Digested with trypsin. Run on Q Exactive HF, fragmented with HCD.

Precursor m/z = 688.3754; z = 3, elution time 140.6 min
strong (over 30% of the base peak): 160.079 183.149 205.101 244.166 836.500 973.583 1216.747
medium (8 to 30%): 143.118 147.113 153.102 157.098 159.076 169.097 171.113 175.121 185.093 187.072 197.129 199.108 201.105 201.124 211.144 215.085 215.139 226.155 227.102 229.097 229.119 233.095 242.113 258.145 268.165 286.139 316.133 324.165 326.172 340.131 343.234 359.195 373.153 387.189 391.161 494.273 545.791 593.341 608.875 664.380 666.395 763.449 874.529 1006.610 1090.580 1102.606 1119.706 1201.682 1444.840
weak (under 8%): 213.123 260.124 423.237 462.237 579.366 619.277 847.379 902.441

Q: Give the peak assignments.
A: 147.11 y1, 205.10 a2, 215.09 b2-18, 226.16 y2-18, 233.10 b2, 242.11 int(TTG-18), 244.17 y2, 258.15 int(TGV), 260.12 int(TTG), 268.17 int(PLG), 286.14 int(GVE), 316.13 b3-18, 324.17 int(SHV), 326.17 int(VEP), 343.23 y3, 359.20 int(TTGV), 373.15 b4-18, 387.19 int(TGVE), 391.16 b4, 423.24 int(SHVV), 579.37 y5, 608.88 y12^2, 619.28 b6, 666.40 y6, 836.50 y8, 847.38 b8, 1006.61 y10, 1119.71 y11, 1216.75 y12, 1444.84 y14

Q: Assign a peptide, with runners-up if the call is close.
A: MTTGVEPMPLGIGLSHVVPK
Chance of being right: 99%